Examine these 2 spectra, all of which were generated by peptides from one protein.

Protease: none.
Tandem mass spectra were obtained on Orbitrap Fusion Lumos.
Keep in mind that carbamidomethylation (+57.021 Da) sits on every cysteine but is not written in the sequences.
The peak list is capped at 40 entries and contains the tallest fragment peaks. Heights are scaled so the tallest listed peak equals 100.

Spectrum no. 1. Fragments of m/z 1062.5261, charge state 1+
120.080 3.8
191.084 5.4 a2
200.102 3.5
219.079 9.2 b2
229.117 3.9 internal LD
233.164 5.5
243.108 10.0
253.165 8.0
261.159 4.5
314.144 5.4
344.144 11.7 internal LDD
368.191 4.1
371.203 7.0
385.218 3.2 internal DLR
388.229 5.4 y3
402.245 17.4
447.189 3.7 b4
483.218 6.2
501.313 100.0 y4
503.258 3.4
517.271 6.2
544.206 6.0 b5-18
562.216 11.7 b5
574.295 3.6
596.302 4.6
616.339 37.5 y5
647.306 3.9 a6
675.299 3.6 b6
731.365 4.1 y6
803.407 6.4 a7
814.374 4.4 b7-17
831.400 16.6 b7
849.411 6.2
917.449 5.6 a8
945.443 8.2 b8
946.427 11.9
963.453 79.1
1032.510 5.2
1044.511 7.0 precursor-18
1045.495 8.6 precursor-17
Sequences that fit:
1) SMLDDLRNV - confident

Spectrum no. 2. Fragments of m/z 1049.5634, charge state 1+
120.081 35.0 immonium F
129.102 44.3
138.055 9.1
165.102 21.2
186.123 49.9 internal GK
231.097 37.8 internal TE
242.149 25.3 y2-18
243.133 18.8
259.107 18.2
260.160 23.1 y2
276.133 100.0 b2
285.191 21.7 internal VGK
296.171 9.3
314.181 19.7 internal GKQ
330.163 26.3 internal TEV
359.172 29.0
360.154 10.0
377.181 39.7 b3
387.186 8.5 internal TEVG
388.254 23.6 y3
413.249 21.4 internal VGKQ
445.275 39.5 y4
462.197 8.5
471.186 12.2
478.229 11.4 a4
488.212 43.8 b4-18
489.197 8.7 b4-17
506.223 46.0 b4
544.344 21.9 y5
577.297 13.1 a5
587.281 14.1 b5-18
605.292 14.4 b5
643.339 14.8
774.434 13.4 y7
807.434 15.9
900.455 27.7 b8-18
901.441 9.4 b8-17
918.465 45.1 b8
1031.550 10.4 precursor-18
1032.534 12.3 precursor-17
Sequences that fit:
1) FQTEVGKQL - confident

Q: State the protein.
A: Integrin beta-2 (ITGB2, P05107, Homo sapiens).

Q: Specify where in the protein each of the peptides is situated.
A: SMLDDLRNV (138-146), FQTEVGKQL (217-225).

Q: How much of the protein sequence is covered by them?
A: Sequence coverage: 18/769 residues, 2%.